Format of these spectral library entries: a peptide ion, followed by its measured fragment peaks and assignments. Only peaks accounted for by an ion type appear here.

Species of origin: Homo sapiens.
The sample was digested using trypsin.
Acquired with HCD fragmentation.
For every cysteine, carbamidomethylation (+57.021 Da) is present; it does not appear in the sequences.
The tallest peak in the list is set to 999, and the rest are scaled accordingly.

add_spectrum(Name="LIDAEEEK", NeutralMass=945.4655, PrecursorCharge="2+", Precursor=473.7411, ms2=[(102.055, 58, "imm(E)"), (129.102, 429, "y1-H2O"), (130.086, 311, "y1-NH3"), (147.113, 315, "y1"), (199.180, 949, "a2"), (227.175, 126, "b2"), (258.144, 94, "y2-H2O"), (276.155, 123, "y2"), (316.114, 85, "int. DAE"), (387.187, 68, "y3-H2O"), (388.136, 26, "int. EEE"), (405.197, 63, "y3"), (445.156, 76, "int. DAEE"), (516.228, 32, "y4-H2O"), (534.238, 63, "y4"), (605.277, 200, "y5"), (702.289, 28, "y6-H2O"), (703.279, 28, "y6-NH3"), (720.304, 999, "y6"), (833.389, 200, "y7")])
Chance of being right: 0.99

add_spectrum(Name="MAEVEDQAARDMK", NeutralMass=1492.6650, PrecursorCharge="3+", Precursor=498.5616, ms2=[(101.071, 181, "imm(Q)"), (102.055, 225, "imm(E)"), (104.053, 999, "imm(M)"), (129.102, 799, "y1-H2O"), (130.086, 389, "y1-NH3"), (147.112, 683, "y1"), (175.090, 909, "a2"), (203.084, 429, "b2"), (278.152, 724, "y2"), (300.155, 93, "int. AEV"), (332.127, 171, "b3"), (410.206, 123, "y7++"), (467.726, 106, "y8++"), (523.242, 79, "y9-H2O++"), (532.244, 278, "y9++"), (581.779, 374, "y10++"), (620.318, 141, "y5"), (637.290, 203, "y11-H2O++"), (646.299, 328, "y11++"), (681.818, 589, "y12++"), (691.354, 237, "y6"), (819.408, 203, "y7"), (934.437, 283, "y8"), (1063.480, 347, "y9"), (1162.554, 93, "y10")])
Chance of being right: 0.99

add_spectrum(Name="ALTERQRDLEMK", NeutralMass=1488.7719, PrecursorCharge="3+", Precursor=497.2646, ms2=[(101.071, 20, "imm(Q)"), (102.055, 26, "imm(E)"), (104.053, 90, "imm(M)"), (129.102, 344, "y1-H2O"), (130.086, 242, "y1-NH3"), (147.112, 258, "y1"), (157.133, 172, "a2"), (185.128, 64, "b2"), (201.123, 15, "int. DL-CO"), (215.139, 25, "int. LT"), (229.119, 11, "int. DL"), (243.134, 17, "int. LE"), (260.143, 21, "y2-H2O"), (261.127, 12, "y2-NH3"), (278.153, 228, "y2"), (286.175, 16, "b3"), (428.243, 24, "b7++"), (473.585, 21, "y11+++"), (477.244, 16, "b8-NH3++"), (485.756, 228, "b8++"), (491.259, 36, "precursor-H2O+++"), (520.282, 28, "y4"), (538.288, 39, "y8++"), (542.299, 69, "b9++"), (594.298, 20, "y9-NH3++"), (597.813, 21, "b10-H2O++"), (602.807, 17, "y9++"), (606.819, 999, "b10++"), (644.327, 25, "y10-H2O++"), (644.819, 121, "y10-NH3++"), (653.331, 99, "y10++"), (663.333, 11, "b11-H2O++"), (672.339, 223, "b11++"), (700.863, 18, "y11-H2O++"), (701.366, 29, "y11-NH3++"), (709.872, 55, "y11++"), (953.473, 12, "b8-NH3")])
Chance of being right: 0.99

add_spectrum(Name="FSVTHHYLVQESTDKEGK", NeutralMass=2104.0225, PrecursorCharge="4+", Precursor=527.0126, ms2=[(101.071, 83, "imm(Q)"), (102.055, 62, "imm(E)"), (110.072, 102, "imm(H)"), (120.081, 999, "imm(F)"), (129.102, 160, "y1-H2O"), (130.086, 61, "y1-NH3"), (136.076, 126, "imm(Y)"), (147.113, 72, "y1"), (173.129, 44, "int. VT-CO"), (187.108, 38, "y2-NH3"), (201.123, 24, "int. VT"), (204.134, 94, "y2"), (207.113, 162, "a2"), (228.134, 48, "int. VQ"), (235.108, 68, "b2"), (239.114, 27, "int. TH"), (249.159, 26, "int. YL-CO"), (258.109, 26, "int. QE"), (277.155, 21, "int. YL"), (315.164, 27, "y3-H2O"), (333.176, 33, "y3"), (382.692, 46, "y7++"), (436.703, 24, "b7++"), (438.203, 19, "y8-H2O++"), (461.272, 68, "y4"), (493.246, 77, "b8++"), (502.240, 35, "y9-H2O++"), (502.732, 64, "y9-NH3++"), (511.242, 30, "y9++"), (542.783, 30, "b9++"), (557.608, 21, "y14+++"), (560.779, 40, "y10++"), (576.299, 50, "y5"), (591.292, 43, "y15+++"), (597.803, 30, "b10-H2O++"), (606.810, 20, "b10++"), (624.311, 45, "y16+++"), (653.324, 94, "y17+++"), (659.339, 26, "y6-H2O"), (677.348, 78, "y6"), (698.851, 34, "y12++"), (709.341, 20, "b6"), (764.378, 127, "y7"), (767.383, 54, "y13++"), (875.404, 39, "y8-H2O"), (878.416, 23, "b15-NH3++"), (886.427, 46, "y15++"), (893.419, 119, "y8"), (985.479, 19, "b8"), (1003.462, 21, "y9-H2O"), (1004.455, 81, "y9-NH3"), (1021.475, 51, "y9"), (1120.550, 23, "y10")])
Chance of being right: 0.99

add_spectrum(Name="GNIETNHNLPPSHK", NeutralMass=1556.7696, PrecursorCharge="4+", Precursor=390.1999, ms2=[(102.055, 167, "imm(E)"), (110.072, 773, "imm(H)"), (129.102, 415, "y1-H2O"), (130.086, 178, "y1-NH3"), (144.077, 51, "a2"), (147.113, 213, "y1"), (155.045, 350, "b2-NH3"), (172.072, 525, "b2"), (266.161, 132, "y2-H2O"), (268.130, 114, "b3-NH3"), (274.152, 153, "y5-H2O++"), (283.158, 289, "y5++"), (284.171, 200, "y2"), (304.138, 103, "int. PSH-H2O"), (322.151, 118, "int. PSH"), (353.156, 82, "int. TNH"), (353.194, 62, "y3-H2O"), (371.204, 217, "y3"), (419.206, 143, "int. PPSH"), (450.245, 181, "y4-H2O"), (465.253, 137, "y8++"), (467.199, 259, "int. TNHN"), (468.256, 960, "y4"), (522.272, 62, "y9++"), (547.299, 186, "y5-H2O"), (565.309, 999, "y5"), (572.797, 130, "y10++"), (628.315, 118, "y11-H2O++"), (637.317, 81, "y11++"), (678.388, 69, "y6"), (792.435, 81, "y7")])
Chance of being right: 0.99